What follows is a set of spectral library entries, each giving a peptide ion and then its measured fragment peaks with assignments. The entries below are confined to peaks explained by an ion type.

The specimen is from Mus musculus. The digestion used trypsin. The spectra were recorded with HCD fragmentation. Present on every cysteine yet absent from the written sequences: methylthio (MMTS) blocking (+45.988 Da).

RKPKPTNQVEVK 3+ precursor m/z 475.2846
(129.103,100%) "y1-H2O"
(147.113,51%) "y1"
(589.837,50%) "b10++"
(246.182,49%) "y2"
(130.087,39%) "y1-NH3"
(70.066,36%) "Imm-P"
(84.081,36%) "Imm-K-NH3"
(525.315,32%) "b9++"
(469.281,28%) "precursor-H2O+++"
(510.351,27%) "b4"
(72.082,24%) "Imm-V"
(255.680,21%) "b4++"
(581.329,16%) "b10-NH3++"
(285.204,13%) "b2"
(457.752,12%) "y8++"
(102.056,7%) "Imm-E"
(354.731,6%) "b6++"
(817.443,6%) "y7"
(268.177,5%) "b2-NH3"
(602.351,5%) "y5"
(304.207,5%) "b5++"
P(correct): 0.99

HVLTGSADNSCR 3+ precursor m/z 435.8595
(175.119,100%) "y1"
(110.071,60%) "Imm-H"
(237.134,57%) "b2"
(525.190,51%) "y4"
(640.217,51%) "y5"
(595.319,29%) "b6"
(577.309,29%) "b6-H2O"
(623.193,27%) "y5-NH3"
(216.098,26%) "internal GSA"
(209.140,24%) "a2"
(411.146,23%) "y3"
(508.287,19%) "b5"
(508.163,15%) "y4-NH3"
(350.219,15%) "b3"
(332.208,15%) "b3-H2O"
(158.092,11%) "y1-NH3"
(711.254,10%) "y6"
(490.276,6%) "b5-H2O"
P(correct): 0.99